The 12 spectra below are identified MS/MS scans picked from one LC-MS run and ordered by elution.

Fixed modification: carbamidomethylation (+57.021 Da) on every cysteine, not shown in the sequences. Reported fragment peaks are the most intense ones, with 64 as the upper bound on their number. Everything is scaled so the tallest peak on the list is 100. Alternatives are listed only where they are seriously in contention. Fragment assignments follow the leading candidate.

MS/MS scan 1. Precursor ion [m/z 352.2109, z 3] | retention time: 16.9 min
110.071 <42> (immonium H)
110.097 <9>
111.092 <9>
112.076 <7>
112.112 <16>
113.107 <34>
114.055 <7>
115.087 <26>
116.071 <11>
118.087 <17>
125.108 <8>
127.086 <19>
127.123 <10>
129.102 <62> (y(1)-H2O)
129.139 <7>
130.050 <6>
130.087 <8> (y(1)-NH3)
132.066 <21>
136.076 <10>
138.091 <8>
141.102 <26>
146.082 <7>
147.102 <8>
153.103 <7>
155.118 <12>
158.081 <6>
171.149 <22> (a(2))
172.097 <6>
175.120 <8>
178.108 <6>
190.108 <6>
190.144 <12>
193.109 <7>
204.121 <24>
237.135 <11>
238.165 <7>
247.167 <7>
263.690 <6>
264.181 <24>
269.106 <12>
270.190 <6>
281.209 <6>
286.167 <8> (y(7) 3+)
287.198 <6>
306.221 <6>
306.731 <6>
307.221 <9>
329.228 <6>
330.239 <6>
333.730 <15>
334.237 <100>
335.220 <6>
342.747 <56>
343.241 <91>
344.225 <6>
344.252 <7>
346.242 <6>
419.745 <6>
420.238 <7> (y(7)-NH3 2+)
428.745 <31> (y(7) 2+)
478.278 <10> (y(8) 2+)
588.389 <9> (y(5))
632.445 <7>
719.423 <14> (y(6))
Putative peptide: VVHMKQKGK [0.90]

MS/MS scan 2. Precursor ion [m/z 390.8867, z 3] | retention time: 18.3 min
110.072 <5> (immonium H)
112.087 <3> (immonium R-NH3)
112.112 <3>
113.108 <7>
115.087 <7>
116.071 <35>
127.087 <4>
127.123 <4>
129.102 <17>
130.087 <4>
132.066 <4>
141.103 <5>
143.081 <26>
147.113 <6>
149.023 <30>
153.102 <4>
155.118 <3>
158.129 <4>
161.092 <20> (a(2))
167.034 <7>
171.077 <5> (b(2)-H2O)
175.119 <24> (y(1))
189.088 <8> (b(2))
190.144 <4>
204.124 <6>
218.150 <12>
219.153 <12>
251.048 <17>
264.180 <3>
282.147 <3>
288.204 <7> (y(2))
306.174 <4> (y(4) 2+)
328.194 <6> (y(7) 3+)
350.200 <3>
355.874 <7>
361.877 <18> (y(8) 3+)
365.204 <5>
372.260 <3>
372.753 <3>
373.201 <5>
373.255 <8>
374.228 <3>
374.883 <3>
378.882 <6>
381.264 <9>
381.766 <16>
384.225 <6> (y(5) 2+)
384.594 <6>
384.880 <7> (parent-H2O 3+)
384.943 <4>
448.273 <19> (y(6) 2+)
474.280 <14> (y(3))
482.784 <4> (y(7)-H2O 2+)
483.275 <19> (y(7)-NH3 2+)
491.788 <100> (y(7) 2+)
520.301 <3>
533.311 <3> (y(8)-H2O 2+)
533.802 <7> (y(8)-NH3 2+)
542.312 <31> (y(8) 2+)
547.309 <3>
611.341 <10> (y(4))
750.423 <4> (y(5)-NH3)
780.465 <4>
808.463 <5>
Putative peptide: STSKRHWLR [0.99]

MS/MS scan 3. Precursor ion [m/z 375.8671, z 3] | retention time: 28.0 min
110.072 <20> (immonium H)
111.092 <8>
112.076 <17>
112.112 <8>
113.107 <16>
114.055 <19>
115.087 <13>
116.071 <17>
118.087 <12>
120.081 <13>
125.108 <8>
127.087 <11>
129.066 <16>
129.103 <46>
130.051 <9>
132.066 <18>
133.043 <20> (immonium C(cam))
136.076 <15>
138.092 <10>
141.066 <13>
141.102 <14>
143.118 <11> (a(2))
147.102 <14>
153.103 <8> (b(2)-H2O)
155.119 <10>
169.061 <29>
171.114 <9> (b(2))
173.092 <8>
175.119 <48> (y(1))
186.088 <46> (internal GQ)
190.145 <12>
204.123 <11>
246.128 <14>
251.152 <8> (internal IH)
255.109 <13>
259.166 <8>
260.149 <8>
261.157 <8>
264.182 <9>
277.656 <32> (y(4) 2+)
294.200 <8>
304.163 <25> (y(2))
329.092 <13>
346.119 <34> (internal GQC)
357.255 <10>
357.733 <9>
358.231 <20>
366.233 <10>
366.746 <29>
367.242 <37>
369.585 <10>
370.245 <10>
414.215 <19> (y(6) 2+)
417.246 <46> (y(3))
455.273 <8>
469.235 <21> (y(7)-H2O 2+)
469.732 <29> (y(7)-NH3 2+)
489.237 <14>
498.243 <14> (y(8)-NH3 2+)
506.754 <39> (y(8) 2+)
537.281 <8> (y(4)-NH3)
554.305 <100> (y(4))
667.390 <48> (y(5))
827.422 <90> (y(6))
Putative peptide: IGQCIHIER [0.99]

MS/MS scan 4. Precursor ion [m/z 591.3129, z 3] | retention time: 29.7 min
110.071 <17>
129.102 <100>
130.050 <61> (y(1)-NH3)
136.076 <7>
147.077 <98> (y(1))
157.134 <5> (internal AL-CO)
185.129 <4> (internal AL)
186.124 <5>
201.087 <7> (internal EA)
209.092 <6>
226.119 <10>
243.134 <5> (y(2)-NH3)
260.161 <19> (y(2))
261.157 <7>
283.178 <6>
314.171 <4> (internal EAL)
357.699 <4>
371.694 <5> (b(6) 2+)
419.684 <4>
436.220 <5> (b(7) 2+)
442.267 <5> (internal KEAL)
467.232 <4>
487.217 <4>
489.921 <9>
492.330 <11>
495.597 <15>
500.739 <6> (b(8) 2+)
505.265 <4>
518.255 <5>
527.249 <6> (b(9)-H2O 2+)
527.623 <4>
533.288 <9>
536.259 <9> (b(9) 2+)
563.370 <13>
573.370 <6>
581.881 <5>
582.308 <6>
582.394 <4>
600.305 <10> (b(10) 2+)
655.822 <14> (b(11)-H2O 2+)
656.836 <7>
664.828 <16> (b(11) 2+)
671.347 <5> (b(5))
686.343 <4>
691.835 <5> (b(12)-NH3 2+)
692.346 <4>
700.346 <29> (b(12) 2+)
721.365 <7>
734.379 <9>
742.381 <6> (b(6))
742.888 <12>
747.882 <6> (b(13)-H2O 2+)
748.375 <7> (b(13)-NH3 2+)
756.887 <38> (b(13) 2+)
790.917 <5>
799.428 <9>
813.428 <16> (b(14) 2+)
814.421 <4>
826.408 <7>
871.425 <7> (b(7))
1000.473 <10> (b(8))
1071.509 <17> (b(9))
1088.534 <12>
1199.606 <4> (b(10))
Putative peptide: KERQEAEEAKEALLQ [0.99]

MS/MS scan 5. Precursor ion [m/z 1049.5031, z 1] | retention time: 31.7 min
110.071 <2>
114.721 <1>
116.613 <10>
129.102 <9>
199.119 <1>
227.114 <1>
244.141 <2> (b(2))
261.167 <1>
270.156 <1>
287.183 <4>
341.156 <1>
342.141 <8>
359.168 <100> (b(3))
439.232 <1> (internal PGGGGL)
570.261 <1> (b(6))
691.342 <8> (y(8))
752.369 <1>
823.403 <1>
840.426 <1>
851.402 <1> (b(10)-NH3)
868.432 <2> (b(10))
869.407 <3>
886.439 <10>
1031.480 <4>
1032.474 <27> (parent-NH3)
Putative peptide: RSDPGGGGLAY [0.90]

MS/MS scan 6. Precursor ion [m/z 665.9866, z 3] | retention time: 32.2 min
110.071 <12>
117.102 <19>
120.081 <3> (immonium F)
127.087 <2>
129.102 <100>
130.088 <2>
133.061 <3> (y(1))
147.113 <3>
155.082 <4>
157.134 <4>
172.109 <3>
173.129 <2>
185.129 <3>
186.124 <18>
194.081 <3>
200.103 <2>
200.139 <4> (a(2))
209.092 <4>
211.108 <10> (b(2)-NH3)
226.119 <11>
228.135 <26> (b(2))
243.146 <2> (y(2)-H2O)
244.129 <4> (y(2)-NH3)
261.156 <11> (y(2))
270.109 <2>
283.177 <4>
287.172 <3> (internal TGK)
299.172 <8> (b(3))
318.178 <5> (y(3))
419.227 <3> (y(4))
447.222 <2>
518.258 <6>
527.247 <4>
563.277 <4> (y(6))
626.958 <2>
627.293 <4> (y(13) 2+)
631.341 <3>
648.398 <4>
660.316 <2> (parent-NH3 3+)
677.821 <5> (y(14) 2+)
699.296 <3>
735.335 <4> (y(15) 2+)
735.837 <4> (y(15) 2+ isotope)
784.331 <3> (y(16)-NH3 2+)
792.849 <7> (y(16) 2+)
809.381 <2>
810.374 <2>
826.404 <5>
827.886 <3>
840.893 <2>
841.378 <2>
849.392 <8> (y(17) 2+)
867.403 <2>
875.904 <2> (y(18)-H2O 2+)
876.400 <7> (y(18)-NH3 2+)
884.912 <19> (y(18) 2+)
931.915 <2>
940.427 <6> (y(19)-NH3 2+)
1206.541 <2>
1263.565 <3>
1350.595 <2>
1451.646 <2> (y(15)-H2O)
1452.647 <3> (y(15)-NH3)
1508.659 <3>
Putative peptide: VQALDDTERGSGGFGSTGKN [0.99]

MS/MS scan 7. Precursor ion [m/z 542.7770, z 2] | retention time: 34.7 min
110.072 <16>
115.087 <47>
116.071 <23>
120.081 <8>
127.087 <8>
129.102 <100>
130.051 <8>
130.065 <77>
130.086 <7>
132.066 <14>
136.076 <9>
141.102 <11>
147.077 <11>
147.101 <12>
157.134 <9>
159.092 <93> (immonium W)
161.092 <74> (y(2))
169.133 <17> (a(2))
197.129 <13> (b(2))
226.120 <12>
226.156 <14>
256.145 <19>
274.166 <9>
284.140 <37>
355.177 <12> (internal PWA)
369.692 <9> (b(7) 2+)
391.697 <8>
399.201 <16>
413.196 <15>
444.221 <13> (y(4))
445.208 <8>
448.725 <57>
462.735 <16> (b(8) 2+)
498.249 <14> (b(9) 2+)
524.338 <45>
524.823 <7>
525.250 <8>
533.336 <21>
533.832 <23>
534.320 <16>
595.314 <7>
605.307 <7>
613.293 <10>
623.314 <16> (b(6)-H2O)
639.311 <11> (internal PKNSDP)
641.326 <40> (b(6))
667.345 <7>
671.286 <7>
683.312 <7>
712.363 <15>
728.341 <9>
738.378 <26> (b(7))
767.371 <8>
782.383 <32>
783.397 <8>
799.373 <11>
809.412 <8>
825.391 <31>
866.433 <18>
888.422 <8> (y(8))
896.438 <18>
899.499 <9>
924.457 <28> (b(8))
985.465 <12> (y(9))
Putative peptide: VPKNSDPWAA [0.99]

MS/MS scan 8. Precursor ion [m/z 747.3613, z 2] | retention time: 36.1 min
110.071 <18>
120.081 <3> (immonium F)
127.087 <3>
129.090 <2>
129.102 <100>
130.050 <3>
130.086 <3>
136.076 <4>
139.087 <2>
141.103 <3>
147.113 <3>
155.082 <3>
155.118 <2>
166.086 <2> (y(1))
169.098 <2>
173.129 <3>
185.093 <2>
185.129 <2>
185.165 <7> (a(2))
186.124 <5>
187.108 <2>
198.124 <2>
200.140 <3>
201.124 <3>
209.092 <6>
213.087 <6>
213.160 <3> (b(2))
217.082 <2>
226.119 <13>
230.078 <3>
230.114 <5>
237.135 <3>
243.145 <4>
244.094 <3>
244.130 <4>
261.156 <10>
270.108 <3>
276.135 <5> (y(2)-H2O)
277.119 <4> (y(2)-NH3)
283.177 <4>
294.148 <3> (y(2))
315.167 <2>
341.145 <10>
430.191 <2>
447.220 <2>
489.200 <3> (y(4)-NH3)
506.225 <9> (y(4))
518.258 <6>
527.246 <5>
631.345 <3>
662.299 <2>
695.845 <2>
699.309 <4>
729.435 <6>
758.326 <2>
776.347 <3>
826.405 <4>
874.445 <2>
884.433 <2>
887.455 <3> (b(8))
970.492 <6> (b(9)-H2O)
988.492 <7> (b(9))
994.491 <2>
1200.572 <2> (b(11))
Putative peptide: LVNKESSETPDQF [0.90]

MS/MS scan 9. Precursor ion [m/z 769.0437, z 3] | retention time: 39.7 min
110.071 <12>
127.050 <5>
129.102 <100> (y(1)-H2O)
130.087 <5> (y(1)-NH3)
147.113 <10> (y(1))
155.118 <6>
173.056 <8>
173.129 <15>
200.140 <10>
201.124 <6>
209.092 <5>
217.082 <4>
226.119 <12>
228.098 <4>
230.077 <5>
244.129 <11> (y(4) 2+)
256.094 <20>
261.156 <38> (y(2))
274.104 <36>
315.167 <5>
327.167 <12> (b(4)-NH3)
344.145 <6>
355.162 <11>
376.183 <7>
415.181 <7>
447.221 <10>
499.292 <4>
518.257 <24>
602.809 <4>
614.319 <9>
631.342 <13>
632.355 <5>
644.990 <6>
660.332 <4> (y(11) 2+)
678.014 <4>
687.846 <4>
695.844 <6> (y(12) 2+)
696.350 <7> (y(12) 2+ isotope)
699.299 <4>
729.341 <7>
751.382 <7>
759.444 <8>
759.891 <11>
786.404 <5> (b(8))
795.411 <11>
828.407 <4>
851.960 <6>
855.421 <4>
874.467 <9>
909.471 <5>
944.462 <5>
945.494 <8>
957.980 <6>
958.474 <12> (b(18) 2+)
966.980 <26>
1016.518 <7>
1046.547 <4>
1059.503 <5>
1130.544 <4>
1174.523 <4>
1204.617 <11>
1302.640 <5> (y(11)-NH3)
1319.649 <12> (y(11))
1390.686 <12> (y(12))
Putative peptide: KSGAWGAQEAEM[Oxidation]KVLESPENK [0.90]

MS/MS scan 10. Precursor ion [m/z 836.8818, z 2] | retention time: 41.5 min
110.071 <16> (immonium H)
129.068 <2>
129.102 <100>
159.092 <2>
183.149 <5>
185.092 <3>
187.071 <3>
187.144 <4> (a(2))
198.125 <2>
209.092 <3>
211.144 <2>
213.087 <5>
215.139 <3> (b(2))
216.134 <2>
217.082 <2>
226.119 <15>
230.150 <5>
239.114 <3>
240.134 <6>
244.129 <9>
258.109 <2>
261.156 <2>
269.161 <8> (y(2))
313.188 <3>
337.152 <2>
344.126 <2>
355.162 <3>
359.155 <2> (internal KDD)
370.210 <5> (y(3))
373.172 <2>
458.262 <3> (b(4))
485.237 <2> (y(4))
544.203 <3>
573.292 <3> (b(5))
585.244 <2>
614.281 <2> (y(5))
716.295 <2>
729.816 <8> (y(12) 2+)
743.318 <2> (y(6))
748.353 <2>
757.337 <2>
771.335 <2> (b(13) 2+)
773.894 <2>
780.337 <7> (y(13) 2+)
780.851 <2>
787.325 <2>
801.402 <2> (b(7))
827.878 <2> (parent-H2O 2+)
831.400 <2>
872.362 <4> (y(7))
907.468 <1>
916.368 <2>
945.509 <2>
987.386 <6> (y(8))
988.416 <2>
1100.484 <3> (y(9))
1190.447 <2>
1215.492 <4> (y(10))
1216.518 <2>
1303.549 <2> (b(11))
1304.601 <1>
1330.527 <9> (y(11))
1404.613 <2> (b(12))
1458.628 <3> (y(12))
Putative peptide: LTKDDLDEEEDTHL [0.99]

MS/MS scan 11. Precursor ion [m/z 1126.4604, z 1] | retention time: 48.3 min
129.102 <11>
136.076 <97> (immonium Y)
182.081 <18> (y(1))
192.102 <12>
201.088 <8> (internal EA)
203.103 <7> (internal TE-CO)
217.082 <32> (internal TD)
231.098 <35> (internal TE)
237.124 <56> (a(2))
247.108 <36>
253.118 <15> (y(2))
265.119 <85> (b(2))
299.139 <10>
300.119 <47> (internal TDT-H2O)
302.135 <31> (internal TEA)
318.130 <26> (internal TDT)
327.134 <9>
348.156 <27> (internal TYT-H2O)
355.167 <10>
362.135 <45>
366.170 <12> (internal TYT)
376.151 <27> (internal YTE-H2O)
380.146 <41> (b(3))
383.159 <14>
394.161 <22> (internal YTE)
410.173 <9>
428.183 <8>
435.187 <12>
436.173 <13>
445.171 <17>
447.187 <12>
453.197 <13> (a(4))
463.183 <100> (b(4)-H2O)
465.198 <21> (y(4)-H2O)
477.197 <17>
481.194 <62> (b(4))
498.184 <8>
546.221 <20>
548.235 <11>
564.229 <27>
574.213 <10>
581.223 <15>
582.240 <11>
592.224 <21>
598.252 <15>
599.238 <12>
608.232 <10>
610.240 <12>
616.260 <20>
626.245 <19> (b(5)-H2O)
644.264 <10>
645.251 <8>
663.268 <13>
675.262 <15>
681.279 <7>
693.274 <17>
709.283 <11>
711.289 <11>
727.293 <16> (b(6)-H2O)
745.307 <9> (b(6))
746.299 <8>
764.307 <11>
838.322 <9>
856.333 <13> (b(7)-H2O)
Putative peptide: YTDTYTEAY [0.99]

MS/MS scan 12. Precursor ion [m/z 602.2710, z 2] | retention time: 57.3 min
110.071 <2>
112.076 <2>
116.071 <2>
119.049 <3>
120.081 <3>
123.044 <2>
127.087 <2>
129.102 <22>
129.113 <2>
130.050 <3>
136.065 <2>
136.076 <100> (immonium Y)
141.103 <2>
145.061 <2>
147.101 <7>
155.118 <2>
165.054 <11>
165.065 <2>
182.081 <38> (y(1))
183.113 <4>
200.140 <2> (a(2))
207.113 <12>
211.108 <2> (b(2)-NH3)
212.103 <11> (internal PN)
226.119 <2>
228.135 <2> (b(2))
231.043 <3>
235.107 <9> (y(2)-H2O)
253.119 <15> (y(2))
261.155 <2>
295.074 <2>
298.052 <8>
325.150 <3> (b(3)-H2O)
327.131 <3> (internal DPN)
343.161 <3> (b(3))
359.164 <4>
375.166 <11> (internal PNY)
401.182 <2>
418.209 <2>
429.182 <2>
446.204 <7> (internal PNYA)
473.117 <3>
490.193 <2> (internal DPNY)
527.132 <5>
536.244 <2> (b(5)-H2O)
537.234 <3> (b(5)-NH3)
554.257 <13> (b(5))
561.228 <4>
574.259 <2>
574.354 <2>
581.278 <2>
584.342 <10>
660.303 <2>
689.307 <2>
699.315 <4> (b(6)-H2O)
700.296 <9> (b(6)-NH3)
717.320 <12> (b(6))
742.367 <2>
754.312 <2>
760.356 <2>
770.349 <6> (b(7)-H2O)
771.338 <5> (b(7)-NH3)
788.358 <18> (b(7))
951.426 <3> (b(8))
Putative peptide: QVDPNYAYAY [0.99]

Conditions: Sample from Homo sapiens. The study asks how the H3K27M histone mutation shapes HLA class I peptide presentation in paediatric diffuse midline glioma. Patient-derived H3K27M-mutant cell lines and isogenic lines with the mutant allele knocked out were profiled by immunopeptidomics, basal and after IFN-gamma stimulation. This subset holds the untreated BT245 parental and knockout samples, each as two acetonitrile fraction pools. Data were acquired on peptides that had not been treated with a protease. Fragmentation was carried out by HCD, with Orbitrap Exploris 480 as the instrument.